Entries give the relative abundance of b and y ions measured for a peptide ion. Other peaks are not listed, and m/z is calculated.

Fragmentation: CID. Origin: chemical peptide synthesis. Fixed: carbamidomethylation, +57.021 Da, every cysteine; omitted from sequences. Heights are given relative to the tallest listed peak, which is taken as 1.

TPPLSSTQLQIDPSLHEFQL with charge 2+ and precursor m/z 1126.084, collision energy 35
407.229,0.02 <y3>
409.245,0.01 <b4>
496.277,0.03 <b5>
536.271,0.03 <y4>
583.309,0.03 <b6>
673.330,0.12 <y5>
684.356,0.05 <b7>
720.380,0.04 <y12++>
784.409,0.06 <y13++>
786.414,0.06 <y6>
812.415,0.07 <b8>
858.452,0.07 <b16++>
873.446,0.04 <y7>
878.449,0.07 <y15++>
922.973,0.15 <b17++>
925.499,0.16 <b9>
970.499,1.00 <y8>
978.507,0.06 <y17++>
996.507,0.13 <b18++>
1027.034,0.32 <y18++>
1053.557,0.16 <b10>
1060.537,0.29 <b19++>
1075.560,0.18 <y19++>
1085.526,0.45 <y9>
1166.642,0.27 <b11>
1198.610,0.14 <y10>
1281.668,0.81 <b12>
1326.669,0.08 <y11>
1378.721,0.01 <b13>
1439.753,0.11 <y12>
1465.753,0.02 <b14>
1567.812,0.02 <y13>
1578.837,0.06 <b15>
1668.859,0.02 <y14>
1715.896,0.03 <b16>
1755.891,0.07 <y15>
1842.923,0.04 <y16>
1844.939,0.01 <b17>
1956.007,0.01 <y17>
1992.007,0.02 <b18>

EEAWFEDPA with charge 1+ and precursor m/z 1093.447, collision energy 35
330.130,0.01 <b3>
431.177,0.01 <y4>
516.209,0.10 <b4>
578.246,0.24 <y5>
663.277,0.15 <b5>
764.325,0.12 <y6>
792.320,0.21 <b6>
835.362,0.04 <y7>
907.347,1.00 <b7>
964.405,0.01 <y8>
1004.400,0.05 <b8>

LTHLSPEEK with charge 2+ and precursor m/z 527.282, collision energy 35
215.139,0.02 <b2>
233.145,0.01 <b4++>
276.155,0.16 <y2>
325.187,0.01 <b6++>
352.198,0.15 <b3>
420.217,1.00 <y7++>
454.230,0.01 <b8++>
465.282,0.17 <b4>
470.740,0.10 <y8++>
502.251,0.08 <y4>
552.314,0.08 <b5>
589.283,0.36 <y5>
649.367,0.01 <b6>
702.367,0.26 <y6>
778.409,0.16 <b7>
839.426,0.10 <y7>
907.452,0.04 <b8>
940.473,0.01 <y8>

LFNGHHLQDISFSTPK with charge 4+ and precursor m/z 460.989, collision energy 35
147.113,0.01 <y1>
173.110,0.01 <y3++>
216.626,0.03 <y4++>
236.119,0.01 <b6+++>
244.166,0.03 <y2>
261.160,0.02 <b2>
285.145,0.01 <b5++>
290.160,0.19 <y5++>
333.676,0.27 <y6++>
345.213,0.08 <y3>
353.675,0.01 <b6++>
354.842,0.08 <b9+++>
375.203,0.01 <b3>
390.219,0.01 <y7++>
392.537,0.12 <b10+++>
421.547,0.72 <b11+++>
424.891,0.01 <y11+++>
432.224,0.41 <b4>
432.245,0.41 <y4>
447.732,0.13 <y8++>
470.570,0.04 <b12+++>
470.577,0.04 <y12+++>
474.246,0.02 <b8++>
489.584,0.01 <y13+++>
499.581,0.08 <b13+++>
511.761,0.01 <y9++>
527.599,0.07 <y14+++>
531.759,0.45 <b9++>
533.263,0.04 <b14+++>
565.614,0.01 <b15+++>
568.303,0.01 <y10++>
569.283,0.01 <b5>
576.622,0.01 <y15+++>
579.314,0.45 <y5>
588.301,1.00 <b10++>
631.817,0.93 <b11++>
666.346,0.35 <y6>
705.352,0.13 <b12++>
705.362,0.13 <y12++>
706.342,0.03 <b6>
733.873,0.01 <y13++>
748.868,0.01 <b13++>
779.430,0.01 <y7>
790.894,0.01 <y14++>
799.392,0.01 <b14++>
819.426,0.01 <b7>
894.457,0.01 <y8>
947.485,0.01 <b8>
1062.512,0.01 <b9>
1175.596,0.01 <b10>

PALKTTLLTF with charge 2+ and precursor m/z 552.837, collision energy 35
166.086,0.07 <y1>
169.097,0.04 <b2>
256.166,0.01 <b5++>
267.134,0.50 <y2>
282.181,0.05 <b3>
363.231,0.01 <b7++>
380.218,0.06 <y3>
410.276,0.07 <b4>
412.250,0.01 <y7++>
419.773,0.08 <b8++>
468.792,0.01 <y8++>
470.297,0.85 <b9++>
493.302,0.03 <y4>
504.310,0.01 <y9++>
511.324,0.04 <b5>
594.350,0.03 <y5>
612.372,0.07 <b6>
695.397,0.03 <y6>
725.456,0.24 <b7>
823.492,0.07 <y7>
838.540,1.00 <b8>
936.576,0.17 <y8>
939.587,0.23 <b9>
1007.614,0.05 <y9>

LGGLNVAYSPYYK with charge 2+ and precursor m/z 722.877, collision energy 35
228.134,0.03 <b3>
310.176,0.02 <y2>
341.218,0.03 <b4>
410.697,0.06 <y6++>
446.216,0.01 <y7++>
455.261,0.04 <b5>
473.239,0.01 <y3>
495.750,0.02 <y8++>
552.772,0.01 <y9++>
554.330,0.17 <b6>
570.292,0.25 <y4>
609.314,0.02 <y10++>
625.367,0.10 <b7>
637.824,0.01 <y11++>
657.324,0.39 <y5>
666.335,0.01 <y12++>
788.430,0.12 <b8>
820.388,0.44 <y6>
875.462,0.08 <b9>
891.425,1.00 <y7>
972.515,0.01 <b10>
990.493,0.23 <y8>
1104.536,0.28 <y9>
1135.578,0.02 <b11>
1217.620,0.01 <y10>
1274.642,0.02 <y11>
1298.642,0.04 <b12>
1331.663,0.01 <y12>

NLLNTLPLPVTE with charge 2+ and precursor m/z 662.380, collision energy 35
228.134,0.01 <b2>
249.108,0.16 <y2>
341.218,0.06 <b3>
348.177,0.01 <y3>
445.229,0.89 <y4>
455.261,0.07 <b4>
556.309,0.35 <b5>
558.313,0.03 <y5>
655.366,1.00 <y6>
669.393,0.23 <b6>
766.446,0.01 <b7>
768.450,0.50 <y7>
869.498,0.09 <y8>
879.530,0.70 <b8>
976.583,0.01 <b9>
983.541,0.13 <y9>
1075.651,0.30 <b10>
1096.625,0.01 <y10>
1176.699,0.04 <b11>

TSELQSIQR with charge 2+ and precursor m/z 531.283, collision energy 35
175.119,0.16 <y1>
189.087,0.12 <b2>
252.150,0.01 <y4++>
303.178,0.32 <y2>
316.180,0.02 <y5++>
318.130,0.23 <b3>
416.262,0.21 <y3>
431.214,0.33 <b4>
437.243,0.15 <y7++>
480.759,0.08 <y8++>
503.294,1.00 <y4>
559.272,0.22 <b5>
631.352,0.73 <y5>
646.304,0.06 <b6>
744.436,0.41 <y6>
759.388,0.07 <b7>
873.479,0.31 <y7>
887.447,0.12 <b8>
960.511,0.02 <y8>